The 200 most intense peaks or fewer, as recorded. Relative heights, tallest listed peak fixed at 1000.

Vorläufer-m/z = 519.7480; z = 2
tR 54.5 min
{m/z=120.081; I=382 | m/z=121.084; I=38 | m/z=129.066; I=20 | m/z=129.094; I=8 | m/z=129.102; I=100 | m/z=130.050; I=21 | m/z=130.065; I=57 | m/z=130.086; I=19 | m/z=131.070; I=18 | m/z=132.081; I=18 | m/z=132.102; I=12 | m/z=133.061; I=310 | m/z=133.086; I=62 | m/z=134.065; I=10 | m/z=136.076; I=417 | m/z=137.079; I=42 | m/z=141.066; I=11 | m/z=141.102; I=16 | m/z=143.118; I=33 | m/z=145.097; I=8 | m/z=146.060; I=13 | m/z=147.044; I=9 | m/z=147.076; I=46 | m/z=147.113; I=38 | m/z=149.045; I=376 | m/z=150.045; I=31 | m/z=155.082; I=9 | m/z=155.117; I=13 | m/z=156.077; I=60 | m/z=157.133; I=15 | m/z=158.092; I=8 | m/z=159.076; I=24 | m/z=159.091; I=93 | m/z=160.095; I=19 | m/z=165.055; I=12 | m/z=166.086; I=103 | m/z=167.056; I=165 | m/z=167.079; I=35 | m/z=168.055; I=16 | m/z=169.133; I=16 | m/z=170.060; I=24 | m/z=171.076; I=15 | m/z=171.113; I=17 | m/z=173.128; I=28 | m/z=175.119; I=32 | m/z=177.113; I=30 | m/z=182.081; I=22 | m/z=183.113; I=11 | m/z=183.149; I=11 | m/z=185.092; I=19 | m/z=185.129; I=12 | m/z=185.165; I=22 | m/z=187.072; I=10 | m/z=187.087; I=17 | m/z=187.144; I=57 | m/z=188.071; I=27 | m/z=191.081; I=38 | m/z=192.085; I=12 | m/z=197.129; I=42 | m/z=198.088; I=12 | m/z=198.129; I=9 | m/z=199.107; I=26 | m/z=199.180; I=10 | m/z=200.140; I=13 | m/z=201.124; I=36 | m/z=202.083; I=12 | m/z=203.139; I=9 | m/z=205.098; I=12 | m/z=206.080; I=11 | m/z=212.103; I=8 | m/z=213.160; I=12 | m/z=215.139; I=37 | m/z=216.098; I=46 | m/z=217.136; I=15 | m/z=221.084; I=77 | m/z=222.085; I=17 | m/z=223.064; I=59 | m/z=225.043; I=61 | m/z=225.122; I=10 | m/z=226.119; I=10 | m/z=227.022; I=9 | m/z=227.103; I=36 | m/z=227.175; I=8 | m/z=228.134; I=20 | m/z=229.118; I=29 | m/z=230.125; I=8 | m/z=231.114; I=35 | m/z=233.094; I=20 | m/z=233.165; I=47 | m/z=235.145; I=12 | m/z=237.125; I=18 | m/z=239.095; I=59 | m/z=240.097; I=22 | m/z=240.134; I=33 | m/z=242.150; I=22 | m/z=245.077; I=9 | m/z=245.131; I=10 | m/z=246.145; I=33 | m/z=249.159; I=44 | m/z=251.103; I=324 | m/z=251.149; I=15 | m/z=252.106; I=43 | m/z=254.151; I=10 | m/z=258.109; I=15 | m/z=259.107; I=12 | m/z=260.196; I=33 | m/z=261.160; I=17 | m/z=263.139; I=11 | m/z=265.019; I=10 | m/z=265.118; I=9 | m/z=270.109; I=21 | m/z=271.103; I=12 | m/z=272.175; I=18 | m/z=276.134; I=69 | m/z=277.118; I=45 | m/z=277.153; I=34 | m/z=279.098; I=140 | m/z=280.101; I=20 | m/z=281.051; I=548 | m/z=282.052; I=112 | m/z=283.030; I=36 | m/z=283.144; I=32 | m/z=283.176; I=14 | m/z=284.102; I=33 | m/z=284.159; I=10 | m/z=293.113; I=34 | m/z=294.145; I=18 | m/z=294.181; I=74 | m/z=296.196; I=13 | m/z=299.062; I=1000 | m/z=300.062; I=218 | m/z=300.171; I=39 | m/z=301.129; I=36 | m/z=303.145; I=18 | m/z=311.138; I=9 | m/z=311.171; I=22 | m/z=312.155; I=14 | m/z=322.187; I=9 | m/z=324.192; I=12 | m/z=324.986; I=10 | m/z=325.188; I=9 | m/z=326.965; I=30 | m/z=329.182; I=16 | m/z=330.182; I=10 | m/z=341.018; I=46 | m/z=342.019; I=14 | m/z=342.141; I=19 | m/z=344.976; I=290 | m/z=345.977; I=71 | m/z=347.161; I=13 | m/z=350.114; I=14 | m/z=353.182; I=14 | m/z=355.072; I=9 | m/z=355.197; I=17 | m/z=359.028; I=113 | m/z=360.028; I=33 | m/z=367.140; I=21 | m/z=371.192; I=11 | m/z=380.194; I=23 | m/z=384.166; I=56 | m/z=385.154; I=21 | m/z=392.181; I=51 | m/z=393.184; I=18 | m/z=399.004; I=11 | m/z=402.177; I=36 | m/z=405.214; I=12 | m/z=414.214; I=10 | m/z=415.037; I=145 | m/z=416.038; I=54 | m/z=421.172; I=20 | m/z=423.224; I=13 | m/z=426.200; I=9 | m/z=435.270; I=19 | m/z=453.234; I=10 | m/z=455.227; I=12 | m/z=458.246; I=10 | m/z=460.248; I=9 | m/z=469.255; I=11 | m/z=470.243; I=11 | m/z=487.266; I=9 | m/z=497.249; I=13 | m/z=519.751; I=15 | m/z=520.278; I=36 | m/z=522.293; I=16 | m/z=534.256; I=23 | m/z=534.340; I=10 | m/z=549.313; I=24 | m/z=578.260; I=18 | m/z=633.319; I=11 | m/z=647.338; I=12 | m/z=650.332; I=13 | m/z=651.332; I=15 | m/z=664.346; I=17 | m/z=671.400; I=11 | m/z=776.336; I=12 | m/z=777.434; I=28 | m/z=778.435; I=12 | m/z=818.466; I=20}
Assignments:
* 133.061 = y1+
* 246.145 = y2+
* 279.098 = b2+
* 392.181 = b3+
* 578.260 = b4+
* 228.134 = y2-H2O+
* 229.118 = y2-NH3+
* 329.182 = y3-H2O+
* 251.103 = a2+
* 519.751 = precursor++
* 136.076 = immonium Y
* 159.091 = immonium W
* 134.065 = y1+ iso1
* 137.079 = immonium Y iso1
* 160.095 = immonium W iso1
* 252.106 = a2+ iso1
* 280.101 = b2+ iso1
* 393.184 = b3+ iso1
Suggested sequence: DYIWNTLN
ID confidence: possible, 40%
Also possible: n/a

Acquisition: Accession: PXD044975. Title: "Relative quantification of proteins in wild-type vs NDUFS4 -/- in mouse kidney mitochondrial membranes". Organism(s): Mus musculus. Kidney mitochondrial membranes (20 µg) digested with trypsin in 0.5% deoxycholate for 48 h; deoxycholate removed by ethyl acetate extraction; nano C18 reverse-phase LC, 84 min gradient; Q Exactive Plus, HCD top-10 DDA, label-free. The sample: material: kidney mitochondrial membranes; genotype: Ndufs4 knockout (-/-); health: Leigh syndrome model; time: age 4-5 weeks. The protein sample was treated with trypsin for digestion. Fragmentation: HCD.